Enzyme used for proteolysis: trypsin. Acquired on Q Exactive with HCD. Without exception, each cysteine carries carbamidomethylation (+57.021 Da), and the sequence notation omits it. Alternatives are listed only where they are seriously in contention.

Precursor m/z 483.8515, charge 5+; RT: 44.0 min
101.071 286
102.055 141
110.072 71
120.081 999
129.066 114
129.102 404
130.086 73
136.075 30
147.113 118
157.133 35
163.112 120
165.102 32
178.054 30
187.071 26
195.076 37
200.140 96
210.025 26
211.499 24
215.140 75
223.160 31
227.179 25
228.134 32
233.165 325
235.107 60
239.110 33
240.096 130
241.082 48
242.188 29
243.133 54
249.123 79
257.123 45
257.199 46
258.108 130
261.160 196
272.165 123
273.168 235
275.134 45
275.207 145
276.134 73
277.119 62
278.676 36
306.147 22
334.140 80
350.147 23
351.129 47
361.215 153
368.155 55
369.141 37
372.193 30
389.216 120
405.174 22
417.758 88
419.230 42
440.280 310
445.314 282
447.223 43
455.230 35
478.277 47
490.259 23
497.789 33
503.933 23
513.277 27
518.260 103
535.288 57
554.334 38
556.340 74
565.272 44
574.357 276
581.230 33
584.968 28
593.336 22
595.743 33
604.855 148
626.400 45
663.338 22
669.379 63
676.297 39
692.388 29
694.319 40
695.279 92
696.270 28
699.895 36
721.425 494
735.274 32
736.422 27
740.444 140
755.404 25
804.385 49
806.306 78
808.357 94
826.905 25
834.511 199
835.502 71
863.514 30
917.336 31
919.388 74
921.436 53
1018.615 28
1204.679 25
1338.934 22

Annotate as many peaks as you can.
147.11 y1 +K; 275.21 y2 +K; 445.31 y4 +GI; 223.16 y4(2+); 574.36 y5 +E; 721.43 y6 +F; 361.22 y6(2+); 834.51 y7 +L; 417.76 y7(2+); 1018.62 y9 +AL; 1204.68 y11 +GE; 699.90 y13(2+) +GH; 261.16 b2 +LF; 389.22 b3 +Q; 518.26 b4 +E; 921.44 b16(2+); 129.10 y1-H2O; 130.09 y1-NH3; 257.20 y2-H2O; 556.34 y5-H2O; 278.68 y5-H2O(2+); 755.40 y14-H2O(2+); 372.19 b3-NH3; 233.17 a2; 187.07 EG internal; 240.10 QE-H2O internal; 242.19 IK internal; 249.12 FE-CO internal; 257.12 QQ internal; 258.11 QE internal; 276.13 FQ internal; 277.12 FE internal; 334.14 FEG internal; 405.17 FQE internal; 447.22 LFEG internal; 101.07 immonium Q; 102.06 immonium E; 110.07 immonium H; 120.08 immonium F

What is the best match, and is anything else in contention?
LFQEQQNEGHGEALLFEGIKK
How sure: firm, 99%

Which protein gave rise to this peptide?
Protein-arginine deiminase type-4 (PADI4, Q9UM07), residues 500 to 520.

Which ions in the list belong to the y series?
y1, y2, y4, y5, y6, y7, y9, y11 and y13.

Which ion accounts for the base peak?
Peak at m/z 120.081, assigned immonium F: the immonium ion of phenylalanine.